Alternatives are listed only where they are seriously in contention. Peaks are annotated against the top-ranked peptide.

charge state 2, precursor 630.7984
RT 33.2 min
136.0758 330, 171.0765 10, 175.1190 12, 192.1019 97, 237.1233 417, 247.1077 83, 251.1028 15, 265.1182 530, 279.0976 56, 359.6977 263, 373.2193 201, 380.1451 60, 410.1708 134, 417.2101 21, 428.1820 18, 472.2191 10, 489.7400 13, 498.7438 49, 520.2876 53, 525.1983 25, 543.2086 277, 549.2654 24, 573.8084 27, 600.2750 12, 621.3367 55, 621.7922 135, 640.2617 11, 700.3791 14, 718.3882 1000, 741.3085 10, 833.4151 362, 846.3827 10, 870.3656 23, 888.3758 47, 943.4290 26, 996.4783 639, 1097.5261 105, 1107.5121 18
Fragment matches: y1 = 175.1190, y3 = 373.2193, y4 = 520.2876, y5 = 621.3367, y6 = 718.3882, y6++ = 359.6977, y7 = 833.4151, y7++ = 417.2101, y8 = 996.4783, y8++ = 498.7438, y9 = 1097.5261, y9++ = 549.2654, b2 = 265.1182, b3 = 428.1820, b4 = 543.2086, b5 = 640.2617, b6 = 741.3085, b7 = 888.3758, y6-H2O = 700.3791, y8-H2O++ = 489.7400, b2-H2O = 247.1077, b3-H2O = 410.1708, b4-H2O = 525.1983, b7-H2O = 870.3656, a2 = 237.1233, prec-H2O++ = 621.7922, YD-CO internal = 251.1028, YD internal = 279.0976, TYD internal = 380.1451, imm. Y = 136.0758
Assignment: YTYDPTFPTR (99%)
Modifications: none; Calculated mass: 1259.5823 Da; Intensity explained: 96%; Measured neutral mass: 1259.582 Da; Residues the ladder does not order: P8-T9

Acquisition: Sample conditions: run type: standard. Fragmentation method: HCD. The sample consists of synthetic peptides.